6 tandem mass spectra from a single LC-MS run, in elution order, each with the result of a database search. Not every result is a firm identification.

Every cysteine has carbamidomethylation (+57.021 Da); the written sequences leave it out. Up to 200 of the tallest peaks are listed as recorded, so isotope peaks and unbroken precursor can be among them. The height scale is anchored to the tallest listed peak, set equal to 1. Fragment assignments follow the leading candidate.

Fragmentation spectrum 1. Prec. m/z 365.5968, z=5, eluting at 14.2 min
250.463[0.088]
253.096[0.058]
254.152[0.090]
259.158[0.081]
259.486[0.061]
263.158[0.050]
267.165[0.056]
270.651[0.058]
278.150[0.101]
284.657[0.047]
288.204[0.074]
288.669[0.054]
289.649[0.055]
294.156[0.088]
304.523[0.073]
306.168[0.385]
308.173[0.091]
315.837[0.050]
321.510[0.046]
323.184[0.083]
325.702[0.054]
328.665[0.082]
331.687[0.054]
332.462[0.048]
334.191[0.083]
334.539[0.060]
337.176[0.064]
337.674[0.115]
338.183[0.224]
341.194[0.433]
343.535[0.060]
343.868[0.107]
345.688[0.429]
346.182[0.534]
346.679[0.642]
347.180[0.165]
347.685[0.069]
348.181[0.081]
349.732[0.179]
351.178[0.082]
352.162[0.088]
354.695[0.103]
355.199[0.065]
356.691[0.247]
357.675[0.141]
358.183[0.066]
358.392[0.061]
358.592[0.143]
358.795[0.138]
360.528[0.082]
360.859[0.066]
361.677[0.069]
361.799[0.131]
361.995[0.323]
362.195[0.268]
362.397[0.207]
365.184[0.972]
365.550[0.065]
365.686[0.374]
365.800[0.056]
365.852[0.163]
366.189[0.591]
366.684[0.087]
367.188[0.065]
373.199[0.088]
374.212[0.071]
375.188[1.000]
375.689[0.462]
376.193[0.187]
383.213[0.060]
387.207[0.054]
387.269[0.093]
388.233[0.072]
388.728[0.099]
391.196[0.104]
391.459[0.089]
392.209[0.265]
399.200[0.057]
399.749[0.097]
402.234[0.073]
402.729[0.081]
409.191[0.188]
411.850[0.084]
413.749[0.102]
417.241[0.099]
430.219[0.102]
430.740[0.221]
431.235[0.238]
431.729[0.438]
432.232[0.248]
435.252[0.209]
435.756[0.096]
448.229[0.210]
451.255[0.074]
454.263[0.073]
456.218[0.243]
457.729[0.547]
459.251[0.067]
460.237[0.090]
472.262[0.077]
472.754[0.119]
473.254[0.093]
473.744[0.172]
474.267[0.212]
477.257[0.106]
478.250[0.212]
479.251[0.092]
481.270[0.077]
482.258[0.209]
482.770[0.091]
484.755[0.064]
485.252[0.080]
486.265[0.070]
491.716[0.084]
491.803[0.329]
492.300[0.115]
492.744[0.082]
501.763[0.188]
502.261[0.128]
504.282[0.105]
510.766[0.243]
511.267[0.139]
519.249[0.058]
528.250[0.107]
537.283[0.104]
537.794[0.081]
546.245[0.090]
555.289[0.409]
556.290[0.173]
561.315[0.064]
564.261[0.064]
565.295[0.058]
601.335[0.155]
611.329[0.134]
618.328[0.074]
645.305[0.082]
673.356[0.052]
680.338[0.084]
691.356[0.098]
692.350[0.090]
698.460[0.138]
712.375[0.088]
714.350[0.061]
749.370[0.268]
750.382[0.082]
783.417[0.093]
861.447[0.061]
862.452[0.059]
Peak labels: 341.19 is y3 +HGK | 456.22 is y4 +D | 555.29 is y5 +V | 278.15 is y5 2+ | 692.35 is y6 +H | 346.68 is y6 2+ | 749.37 is y7 +G | 375.19 is y7 2+ | 250.46 is y7 3+ | 431.73 is y8 2+ +I | 482.26 is y9 2+ +T | 510.77 is y10 2+ +G | 477.26 is b4 | 288.67 is b5 2+ +V | 691.36 is b6 +N[Deamidated] | 346.18 is b6 2+ | 402.73 is b7 2+ +I | 861.45 is b8 +G | 431.24 is b8 2+ | 321.51 is b9 3+ +T | 323.18 is y3-H2O | 537.28 is y5-H2O | 337.67 is y6-H2O 2+ | 473.74 is y9-NH3 2+ | 501.76 is y10-H2O 2+ | 459.25 is b4-H2O | 460.24 is b4-NH3 | 673.36 is b6-H2O | 337.18 is b6-H2O 2+ | 472.75 is b9-H2O 2+ | 362.00 is precursor-H2O 5+ | 362.20 is precursor-NH3 5+ | 253.10 is int. DH | 294.16 is int. GHV | 308.17 is int. IGH | 352.16 is int. HVN[Deamidated] | 347.18 is y6 2+ isotope | 347.69 is y6 2+ 2nd isotope | 362.40 is precursor-NH3 5+ isotope | 375.69 is y7 2+ isotope | 376.19 is y7 2+ 2nd isotope | 432.23 is y8 2+ isotope | 473.25 is b9-H2O 2+ isotope | 502.26 is y10-H2O 2+ isotope | 511.27 is y10 2+ isotope | 556.29 is y5 isotope | 862.45 is b8 isotope
Proposed peptide: NKPHVN[Deamidated]IGTIGHVDHGK
Chance of being right: 0.50
Other contenders: N[Deamidated]KPHVNIGTIGHVDHGK (prob. 0.45)
Too few site-determining ions to place the modification firmly.

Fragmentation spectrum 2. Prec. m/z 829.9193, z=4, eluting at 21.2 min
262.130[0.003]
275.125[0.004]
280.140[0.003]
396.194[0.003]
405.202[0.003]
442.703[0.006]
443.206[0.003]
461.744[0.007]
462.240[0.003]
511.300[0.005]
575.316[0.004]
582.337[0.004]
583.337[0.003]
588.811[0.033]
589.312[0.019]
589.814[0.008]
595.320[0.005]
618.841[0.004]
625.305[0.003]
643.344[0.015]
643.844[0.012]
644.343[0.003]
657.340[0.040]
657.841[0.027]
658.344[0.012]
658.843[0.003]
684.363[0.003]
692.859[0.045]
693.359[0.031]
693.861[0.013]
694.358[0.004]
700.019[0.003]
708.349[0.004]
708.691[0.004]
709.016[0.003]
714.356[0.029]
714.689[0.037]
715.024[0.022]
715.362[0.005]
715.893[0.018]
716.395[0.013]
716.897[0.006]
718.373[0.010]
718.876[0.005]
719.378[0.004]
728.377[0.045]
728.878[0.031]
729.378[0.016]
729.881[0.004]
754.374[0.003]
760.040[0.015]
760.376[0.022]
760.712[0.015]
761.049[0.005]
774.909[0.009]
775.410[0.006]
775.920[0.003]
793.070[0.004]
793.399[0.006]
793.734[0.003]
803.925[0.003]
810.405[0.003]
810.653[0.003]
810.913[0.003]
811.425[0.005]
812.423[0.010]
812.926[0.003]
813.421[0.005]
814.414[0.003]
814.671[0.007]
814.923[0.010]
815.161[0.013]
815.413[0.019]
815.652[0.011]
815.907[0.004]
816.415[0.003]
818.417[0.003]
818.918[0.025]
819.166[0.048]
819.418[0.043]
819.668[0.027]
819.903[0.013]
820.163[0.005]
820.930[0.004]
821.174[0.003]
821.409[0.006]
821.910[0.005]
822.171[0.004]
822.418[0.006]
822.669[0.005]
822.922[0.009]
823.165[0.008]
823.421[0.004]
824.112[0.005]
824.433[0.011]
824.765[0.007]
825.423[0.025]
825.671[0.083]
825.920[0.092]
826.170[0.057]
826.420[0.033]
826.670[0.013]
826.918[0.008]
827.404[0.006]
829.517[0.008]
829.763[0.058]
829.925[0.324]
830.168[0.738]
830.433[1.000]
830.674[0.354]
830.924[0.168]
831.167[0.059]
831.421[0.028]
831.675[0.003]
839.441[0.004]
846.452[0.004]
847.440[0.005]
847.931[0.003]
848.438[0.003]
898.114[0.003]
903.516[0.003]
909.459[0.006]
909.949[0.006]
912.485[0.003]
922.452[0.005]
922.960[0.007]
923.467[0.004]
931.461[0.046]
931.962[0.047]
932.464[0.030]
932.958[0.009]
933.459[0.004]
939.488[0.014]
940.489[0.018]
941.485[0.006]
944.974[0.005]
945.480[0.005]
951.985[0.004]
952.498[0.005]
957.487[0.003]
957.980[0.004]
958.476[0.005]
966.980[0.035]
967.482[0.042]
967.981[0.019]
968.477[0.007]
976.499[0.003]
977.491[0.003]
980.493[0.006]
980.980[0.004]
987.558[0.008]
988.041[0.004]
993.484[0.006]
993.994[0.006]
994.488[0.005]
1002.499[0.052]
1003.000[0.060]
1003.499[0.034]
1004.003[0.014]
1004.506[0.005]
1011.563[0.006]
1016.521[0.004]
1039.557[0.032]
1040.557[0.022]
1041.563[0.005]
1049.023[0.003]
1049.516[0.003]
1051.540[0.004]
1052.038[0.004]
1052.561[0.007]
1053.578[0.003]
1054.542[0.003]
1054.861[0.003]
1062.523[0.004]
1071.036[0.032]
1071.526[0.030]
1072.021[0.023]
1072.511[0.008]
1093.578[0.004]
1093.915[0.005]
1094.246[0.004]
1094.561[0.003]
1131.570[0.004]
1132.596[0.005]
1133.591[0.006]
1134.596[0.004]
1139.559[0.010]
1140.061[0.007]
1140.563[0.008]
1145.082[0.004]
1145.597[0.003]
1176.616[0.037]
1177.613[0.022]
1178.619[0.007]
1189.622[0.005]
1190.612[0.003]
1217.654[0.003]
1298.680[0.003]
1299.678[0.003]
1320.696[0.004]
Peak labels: 511.30 is y5 | 582.34 is y6 +A | 846.45 is y8 +YT | 931.46 is y19 2+ | 966.98 is y20 2+ +A | 1002.50 is y21 2+ +A | 1071.04 is y22 2+ +H | 714.36 is y22 3+ | 1139.56 is y23 2+ +H | 760.04 is y23 3+ | 793.07 is y24 3+ +V | 898.11 is y27 3+ +TTI | 625.31 is b6 | 827.40 is b8 +TT | 940.49 is b9 +I | 1039.56 is b10 +V | 1176.62 is b11 +H | 588.81 is b11 2+ | 657.34 is b12 2+ +H | 692.86 is b13 2+ +A | 728.38 is b14 2+ +A | 812.42 is b16 2+ +PA | 922.45 is y19-H2O 2+ | 922.96 is y19-NH3 2+ | 957.98 is y20-H2O 2+ | 958.48 is y20-NH3 2+ | 993.48 is y21-H2O 2+ | 1062.52 is y22-NH3 2+ | 708.35 is b7-H2O | 405.20 is b8-H2O 2+ | 461.74 is b9-H2O 2+ | 1016.52 is b21-NH3 2+ | 1094.56 is b23-NH3 2+ | 912.49 is a9 | 1011.56 is a10 | 825.42 is precursor-H2O 4+ | 825.67 is precursor-NH3 4+ | 829.93 is precursor 4+ | 275.13 is int. HH | 280.14 is int. HAA | 583.34 is y6 isotope | 589.31 is b11 2+ isotope | 589.81 is b11 2+ 2nd isotope | 657.84 is b12 2+ isotope | 658.34 is b12 2+ 2nd isotope | 658.84 is b12 2+ 3rd isotope | 693.36 is b13 2+ isotope | 693.86 is b13 2+ 2nd isotope | 694.36 is b13 2+ 3rd isotope | 714.69 is y22 3+ isotope | 715.02 is y22 3+ 2nd isotope | 715.36 is y22 3+ 3rd isotope | 728.88 is b14 2+ isotope | 729.38 is b14 2+ 2nd isotope | 729.88 is b14 2+ 3rd isotope | 760.38 is y23 3+ isotope | 760.71 is y23 3+ 2nd isotope | 761.05 is y23 3+ 3rd isotope | 793.40 is y24 3+ isotope | 793.73 is y24 3+ 2nd isotope | 812.93 is b16 2+ isotope | 813.42 is b16 2+ 2nd isotope | 825.92 is precursor-NH3 4+ isotope | 826.17 is precursor-NH3 4+ 2nd isotope | 826.42 is precursor-NH3 4+ 3rd isotope | 830.17 is precursor 4+ isotope | 923.47 is y19-NH3 2+ isotope | 931.96 is y19 2+ isotope | 932.46 is y19 2+ 2nd isotope | 932.96 is y19 2+ 3rd isotope | 941.49 is b9 isotope | 967.48 is y20 2+ isotope | 967.98 is y20 2+ 2nd isotope | 968.48 is y20 2+ 3rd isotope | 993.99 is y21-H2O 2+ isotope | 994.49 is y21-H2O 2+ 2nd isotope | 1003.00 is y21 2+ isotope | 1003.50 is y21 2+ 2nd isotope | 1004.00 is y21 2+ 3rd isotope | 1040.56 is b10 isotope | 1041.56 is b10 2nd isotope | 1140.06 is y23 2+ isotope | 1140.56 is y23 2+ 2nd isotope | 1177.61 is b11 isotope | 1178.62 is b11 2nd isotope
Proposed peptide: RGQGPETTIVHHAAPAPVAASVGVEYTAPAAPR with a potassium ion in place of a proton (+37.956 Da) (unlocalised)
Chance of being right: 0.40
Other contenders: none

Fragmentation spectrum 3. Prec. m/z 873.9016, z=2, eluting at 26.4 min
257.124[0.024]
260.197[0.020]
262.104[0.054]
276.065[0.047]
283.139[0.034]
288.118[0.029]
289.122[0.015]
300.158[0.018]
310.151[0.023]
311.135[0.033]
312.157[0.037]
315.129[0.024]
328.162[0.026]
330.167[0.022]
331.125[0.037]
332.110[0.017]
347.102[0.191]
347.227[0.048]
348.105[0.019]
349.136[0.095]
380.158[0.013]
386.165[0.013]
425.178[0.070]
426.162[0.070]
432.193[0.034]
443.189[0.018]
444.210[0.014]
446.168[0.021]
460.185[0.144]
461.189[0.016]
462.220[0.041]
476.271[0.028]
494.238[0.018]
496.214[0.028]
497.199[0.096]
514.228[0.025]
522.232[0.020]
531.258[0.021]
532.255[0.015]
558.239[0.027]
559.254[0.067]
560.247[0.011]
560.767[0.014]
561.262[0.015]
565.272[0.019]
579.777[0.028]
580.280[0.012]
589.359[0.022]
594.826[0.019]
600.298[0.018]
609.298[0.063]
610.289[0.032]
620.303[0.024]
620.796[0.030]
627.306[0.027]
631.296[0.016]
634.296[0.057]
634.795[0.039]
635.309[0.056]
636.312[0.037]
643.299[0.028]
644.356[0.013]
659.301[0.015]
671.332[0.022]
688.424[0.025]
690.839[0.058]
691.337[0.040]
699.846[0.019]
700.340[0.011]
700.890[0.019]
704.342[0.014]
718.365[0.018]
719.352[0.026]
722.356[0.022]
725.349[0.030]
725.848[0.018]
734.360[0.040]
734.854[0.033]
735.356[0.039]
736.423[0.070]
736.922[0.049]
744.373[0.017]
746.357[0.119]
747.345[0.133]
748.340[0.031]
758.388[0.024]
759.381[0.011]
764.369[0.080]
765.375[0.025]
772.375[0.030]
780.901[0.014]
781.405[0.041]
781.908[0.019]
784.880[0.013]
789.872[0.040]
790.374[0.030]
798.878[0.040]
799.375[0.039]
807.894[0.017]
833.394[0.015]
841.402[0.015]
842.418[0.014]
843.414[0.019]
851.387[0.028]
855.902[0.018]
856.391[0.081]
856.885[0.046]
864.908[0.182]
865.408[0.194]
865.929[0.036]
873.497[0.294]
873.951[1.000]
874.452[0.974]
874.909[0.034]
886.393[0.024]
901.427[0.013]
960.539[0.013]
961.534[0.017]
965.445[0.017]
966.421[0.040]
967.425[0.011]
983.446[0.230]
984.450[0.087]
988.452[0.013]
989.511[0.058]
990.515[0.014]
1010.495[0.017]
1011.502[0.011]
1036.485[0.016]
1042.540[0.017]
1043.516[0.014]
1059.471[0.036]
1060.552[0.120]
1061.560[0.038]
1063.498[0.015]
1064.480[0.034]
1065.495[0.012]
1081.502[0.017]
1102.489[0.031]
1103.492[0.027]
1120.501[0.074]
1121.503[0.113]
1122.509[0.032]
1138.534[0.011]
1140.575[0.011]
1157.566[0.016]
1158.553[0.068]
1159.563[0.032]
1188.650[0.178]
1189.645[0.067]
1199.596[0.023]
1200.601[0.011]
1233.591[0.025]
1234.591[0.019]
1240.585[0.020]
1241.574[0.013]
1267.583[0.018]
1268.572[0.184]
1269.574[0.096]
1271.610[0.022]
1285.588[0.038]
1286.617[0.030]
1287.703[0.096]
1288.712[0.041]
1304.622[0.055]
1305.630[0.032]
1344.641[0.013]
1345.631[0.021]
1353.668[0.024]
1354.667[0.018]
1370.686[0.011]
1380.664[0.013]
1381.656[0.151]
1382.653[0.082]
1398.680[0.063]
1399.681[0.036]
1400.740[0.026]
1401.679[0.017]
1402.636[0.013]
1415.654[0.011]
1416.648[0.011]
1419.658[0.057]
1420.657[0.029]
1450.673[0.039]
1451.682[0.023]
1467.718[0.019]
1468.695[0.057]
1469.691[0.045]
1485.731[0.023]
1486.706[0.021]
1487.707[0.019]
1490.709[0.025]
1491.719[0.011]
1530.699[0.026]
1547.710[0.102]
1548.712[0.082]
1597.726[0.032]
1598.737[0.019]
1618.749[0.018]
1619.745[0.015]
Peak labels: 262.10 is y2 +EN | 349.14 is y3 +S | 462.22 is y4 +L | 886.39 is y8 | 983.45 is y9 +P | 1120.50 is y10 +H | 1233.59 is y11 +I | 1304.62 is y12 +A | 1419.66 is y13 +D | 1490.71 is y14 +A | 1547.71 is y15 +G | 1618.75 is y16 +A | 257.12 is b3 +QAG | 328.16 is b4 +A | 443.19 is b5 +D | 514.23 is b6 +A | 627.31 is b7 +I | 764.37 is b8 +H | 1081.50 is b11 +PGY | 1138.53 is b12 +G | 1285.59 is b13 +F | 643.30 is b13 2+ | 1398.68 is b14 +L | 699.85 is b14 2+ | 1485.73 is b15 +S | 331.13 is y3-H2O | 332.11 is y3-NH3 | 444.21 is y4-H2O | 965.45 is y9-H2O | 966.42 is y9-NH3 | 1102.49 is y10-H2O | 1286.62 is y12-H2O | 1402.64 is y13-NH3 | 1530.70 is y15-NH3 | 310.15 is b4-H2O | 311.14 is b4-NH3 | 425.18 is b5-H2O | 426.16 is b5-NH3 | 496.21 is b6-H2O | 497.20 is b6-NH3 | 610.29 is b7-NH3 | 746.36 is b8-H2O | 747.35 is b8-NH3 | 843.41 is b9-H2O | 901.43 is b10-NH3 | 1063.50 is b11-H2O | 1064.48 is b11-NH3 | 532.26 is b11-H2O 2+ | 1121.50 is b12-NH3 | 561.26 is b12-NH3 2+ | 1267.58 is b13-H2O | 1268.57 is b13-NH3 | 634.30 is b13-H2O 2+ | 1380.66 is b14-H2O | 1381.66 is b14-NH3 | 690.84 is b14-H2O 2+ | 1467.72 is b15-H2O | 1468.70 is b15-NH3 | 734.36 is b15-H2O 2+ | 1597.73 is b16-NH3 | 798.88 is b16-H2O 2+ | 1370.69 is a14 | 864.91 is precursor-H2O 2+ | 300.16 is int. DAI | 312.16 is int. LSE-H2O | 315.13 is int. AGAD | 330.17 is int. LSE | 522.23 is int. PGYGF | 634.80 is b13-H2O 2+ isotope | 691.34 is b14-H2O 2+ isotope | 765.38 is b8 isotope | 799.38 is b16-H2O 2+ isotope | 865.41 is precursor-H2O 2+ isotope | 967.43 is y9-NH3 isotope | 984.45 is y9 isotope | 1103.49 is y10-H2O isotope | 1122.51 is b12-NH3 isotope | 1234.59 is y11 isotope | 1269.57 is b13-NH3 isotope | 1305.63 is y12 isotope | 1382.65 is b14-NH3 isotope | 1399.68 is b14 isotope | 1420.66 is y13 isotope | 1469.69 is b15-NH3 isotope | 1491.72 is y14 isotope | 1548.71 is y15 isotope | 1598.74 is b16-NH3 isotope | 1619.75 is y16 isotope
Proposed peptide: QAGADAIHPGYGFLSEN
Chance of being right: 0.90
Other contenders: none
Monoisotopic mass: 1745.8009 Da
Mass error: -7.0 ppm
Backbone bonds with an ion: 14 of 16
Cleavage: one end was not made by the enzyme

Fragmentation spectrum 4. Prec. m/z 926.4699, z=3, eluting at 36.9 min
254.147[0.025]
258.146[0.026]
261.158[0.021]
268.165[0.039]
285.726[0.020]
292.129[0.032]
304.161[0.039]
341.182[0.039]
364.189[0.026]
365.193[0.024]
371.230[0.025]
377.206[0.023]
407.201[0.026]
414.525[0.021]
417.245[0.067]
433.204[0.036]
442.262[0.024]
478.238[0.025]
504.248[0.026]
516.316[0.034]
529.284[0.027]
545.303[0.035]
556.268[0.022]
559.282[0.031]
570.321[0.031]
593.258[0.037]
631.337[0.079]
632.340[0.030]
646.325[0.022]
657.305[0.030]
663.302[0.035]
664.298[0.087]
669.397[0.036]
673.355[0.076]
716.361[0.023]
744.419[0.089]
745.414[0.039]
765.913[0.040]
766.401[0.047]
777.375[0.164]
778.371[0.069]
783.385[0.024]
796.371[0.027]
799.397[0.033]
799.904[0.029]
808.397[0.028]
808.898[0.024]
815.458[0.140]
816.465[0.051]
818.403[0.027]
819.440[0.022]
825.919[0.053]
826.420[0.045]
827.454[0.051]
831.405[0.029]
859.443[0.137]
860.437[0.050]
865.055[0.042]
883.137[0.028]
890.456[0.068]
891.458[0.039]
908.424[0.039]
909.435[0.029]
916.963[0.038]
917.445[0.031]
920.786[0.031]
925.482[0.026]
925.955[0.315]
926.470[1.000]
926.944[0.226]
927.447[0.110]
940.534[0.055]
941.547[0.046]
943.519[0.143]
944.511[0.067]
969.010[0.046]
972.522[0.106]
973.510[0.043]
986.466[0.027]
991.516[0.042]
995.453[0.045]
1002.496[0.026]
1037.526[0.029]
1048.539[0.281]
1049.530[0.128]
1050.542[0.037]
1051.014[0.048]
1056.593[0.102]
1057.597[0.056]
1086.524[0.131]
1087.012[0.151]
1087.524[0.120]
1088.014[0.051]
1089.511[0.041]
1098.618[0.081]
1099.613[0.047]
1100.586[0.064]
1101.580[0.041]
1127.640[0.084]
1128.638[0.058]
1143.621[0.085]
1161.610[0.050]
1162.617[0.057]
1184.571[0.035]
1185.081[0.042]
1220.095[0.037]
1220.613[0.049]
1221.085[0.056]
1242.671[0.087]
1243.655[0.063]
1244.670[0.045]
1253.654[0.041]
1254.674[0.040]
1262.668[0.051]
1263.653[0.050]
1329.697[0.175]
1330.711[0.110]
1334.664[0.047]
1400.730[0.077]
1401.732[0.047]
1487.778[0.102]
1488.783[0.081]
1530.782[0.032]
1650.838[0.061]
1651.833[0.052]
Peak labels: 407.20 is y3 +MEK | 478.24 is y4 +A | 593.26 is y5 +D | 664.30 is y6 +A | 777.38 is y7 +I | 890.46 is y8 +I | 991.52 is y9 +T | 1048.54 is y10 +G | 1161.61 is y11 +I | 1262.67 is y12 +T | 258.15 is b2 +KE | 371.23 is b3 +I | 442.26 is b4 +A | 570.32 is b5 +Q | 669.40 is b6 +V | 827.45 is b8 +GT | 940.53 is b9 +I | 1098.62 is b11 +SA | 808.40 is b16 2+ | 973.51 is y9-H2O | 1143.62 is y11-H2O | 1253.65 is b13-NH3 | 799.40 is b16-H2O 2+ | 799.90 is b16-H2O 2+ isotope | 808.90 is b16 2+ isotope | 891.46 is y8 isotope | 1099.61 is b11 isotope | 1162.62 is y11 isotope
Proposed peptide: KEIAQVGTISAN[Deamidated]GDETIGTIIADAMEK isolated at M+1
Chance of being right: 0.90
Other contenders: none
Monoisotopic mass: 2775.3848 Da
Backbone bonds with an ion: 18 of 26

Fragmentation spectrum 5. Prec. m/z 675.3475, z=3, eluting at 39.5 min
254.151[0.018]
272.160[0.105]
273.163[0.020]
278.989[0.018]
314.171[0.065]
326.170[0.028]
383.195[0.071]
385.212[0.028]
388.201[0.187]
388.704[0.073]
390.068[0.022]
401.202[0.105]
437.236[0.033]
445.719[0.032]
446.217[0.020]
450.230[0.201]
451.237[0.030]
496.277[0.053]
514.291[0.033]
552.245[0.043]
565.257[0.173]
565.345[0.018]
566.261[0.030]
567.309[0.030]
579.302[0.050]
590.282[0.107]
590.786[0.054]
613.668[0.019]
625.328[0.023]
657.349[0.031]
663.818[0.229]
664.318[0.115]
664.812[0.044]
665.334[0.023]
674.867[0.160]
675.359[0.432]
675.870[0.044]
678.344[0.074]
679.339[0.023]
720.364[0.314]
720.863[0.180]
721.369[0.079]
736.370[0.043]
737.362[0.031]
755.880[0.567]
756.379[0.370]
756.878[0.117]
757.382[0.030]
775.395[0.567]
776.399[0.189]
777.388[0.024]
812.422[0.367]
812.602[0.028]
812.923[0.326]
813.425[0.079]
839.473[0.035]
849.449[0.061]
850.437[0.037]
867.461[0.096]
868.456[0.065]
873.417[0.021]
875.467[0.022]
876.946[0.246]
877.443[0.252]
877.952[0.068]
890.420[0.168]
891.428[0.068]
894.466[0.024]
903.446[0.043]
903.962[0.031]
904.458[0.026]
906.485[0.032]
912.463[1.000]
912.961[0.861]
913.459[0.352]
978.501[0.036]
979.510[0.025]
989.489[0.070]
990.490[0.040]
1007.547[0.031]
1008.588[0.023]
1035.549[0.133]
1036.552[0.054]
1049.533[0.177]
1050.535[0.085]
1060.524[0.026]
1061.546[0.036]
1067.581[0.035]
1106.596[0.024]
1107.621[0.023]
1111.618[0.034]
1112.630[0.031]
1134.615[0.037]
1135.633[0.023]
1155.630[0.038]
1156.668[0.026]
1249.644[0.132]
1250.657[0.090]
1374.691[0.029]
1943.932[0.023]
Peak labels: none made
Proposed peptide: no reliable match

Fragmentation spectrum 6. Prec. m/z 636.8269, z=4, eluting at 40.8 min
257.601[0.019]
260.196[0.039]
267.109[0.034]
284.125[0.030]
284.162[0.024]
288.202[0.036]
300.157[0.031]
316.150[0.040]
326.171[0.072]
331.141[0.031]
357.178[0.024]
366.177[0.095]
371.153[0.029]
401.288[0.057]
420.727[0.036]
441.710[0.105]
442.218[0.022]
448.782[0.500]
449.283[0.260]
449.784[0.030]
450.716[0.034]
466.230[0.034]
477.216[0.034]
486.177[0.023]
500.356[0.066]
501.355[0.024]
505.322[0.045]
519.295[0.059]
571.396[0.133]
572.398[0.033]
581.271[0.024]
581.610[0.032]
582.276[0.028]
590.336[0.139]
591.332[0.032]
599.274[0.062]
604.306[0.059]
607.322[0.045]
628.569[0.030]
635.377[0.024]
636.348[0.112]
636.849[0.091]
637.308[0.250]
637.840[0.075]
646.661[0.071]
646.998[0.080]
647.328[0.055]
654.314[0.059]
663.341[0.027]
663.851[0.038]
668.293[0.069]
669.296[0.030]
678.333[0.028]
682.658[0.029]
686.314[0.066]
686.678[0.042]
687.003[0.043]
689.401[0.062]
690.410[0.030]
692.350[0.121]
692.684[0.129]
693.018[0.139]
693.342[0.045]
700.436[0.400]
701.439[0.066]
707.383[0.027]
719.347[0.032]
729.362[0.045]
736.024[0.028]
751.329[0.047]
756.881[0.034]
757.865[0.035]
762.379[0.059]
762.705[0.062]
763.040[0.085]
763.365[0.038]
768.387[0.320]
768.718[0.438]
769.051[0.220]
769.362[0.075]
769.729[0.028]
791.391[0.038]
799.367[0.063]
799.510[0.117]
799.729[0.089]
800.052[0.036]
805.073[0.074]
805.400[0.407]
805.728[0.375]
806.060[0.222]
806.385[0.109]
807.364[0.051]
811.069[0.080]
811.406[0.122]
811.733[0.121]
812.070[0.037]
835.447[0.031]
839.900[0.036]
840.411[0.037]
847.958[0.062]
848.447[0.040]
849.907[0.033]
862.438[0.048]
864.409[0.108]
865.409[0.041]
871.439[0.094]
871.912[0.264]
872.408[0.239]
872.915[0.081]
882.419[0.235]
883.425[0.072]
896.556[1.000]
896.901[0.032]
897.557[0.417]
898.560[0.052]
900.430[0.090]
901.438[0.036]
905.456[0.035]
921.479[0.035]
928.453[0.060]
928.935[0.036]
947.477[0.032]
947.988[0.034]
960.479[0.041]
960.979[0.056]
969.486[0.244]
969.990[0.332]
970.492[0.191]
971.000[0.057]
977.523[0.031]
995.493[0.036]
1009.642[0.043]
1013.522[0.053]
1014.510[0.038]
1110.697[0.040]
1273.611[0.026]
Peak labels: 260.20 is y2 +IK | 519.30 is y4 +MQ | 590.34 is y5 +A | 689.40 is y6 +V | 663.34 is y12 2+ | 871.44 is y15 2+ +TEW | 969.49 is y17 2+ +PV | 692.35 is y18 3+ +H | 768.39 is y20 3+ +VE | 811.07 is y21 3+ +Q | 607.32 is b5 | 871.91 is b15 2+ | 928.45 is b16 2+ +L | 1013.52 is b18 2+ +VA | 862.44 is y15-H2O 2+ | 960.48 is y17-H2O 2+ | 960.98 is y17-NH3 2+ | 357.18 is int. QVE | 366.18 is int. VEH | 690.41 is y6 isotope | 692.68 is y18 3+ isotope | 693.02 is y18 3+ 2nd isotope | 768.72 is y20 3+ isotope | 769.05 is y20 3+ 2nd isotope | 811.41 is y21 3+ isotope | 872.41 is b15 2+ isotope | 872.92 is b15 2+ 2nd isotope | 969.99 is y17 2+ isotope | 970.49 is y17 2+ 2nd isotope | 971.00 is y17 2+ 3rd isotope
Proposed peptide: LQVEHPVTEWVTGLDLVAMQIK with a calcium ion in place of two protons (+37.947 Da); the site is not settled
Chance of being right: 0.90
Other contenders: none

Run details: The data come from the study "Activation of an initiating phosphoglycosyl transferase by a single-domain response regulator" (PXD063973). Derived from Myxococcus xanthus DK 1622. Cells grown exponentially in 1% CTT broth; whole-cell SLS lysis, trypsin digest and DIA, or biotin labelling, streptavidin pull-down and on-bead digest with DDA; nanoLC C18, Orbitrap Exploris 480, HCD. Sample conditions: strain: DK1622 background; material: cells. Digested with trypsin. MS instrument: Orbitrap Exploris 480 | fragmentation: HCD.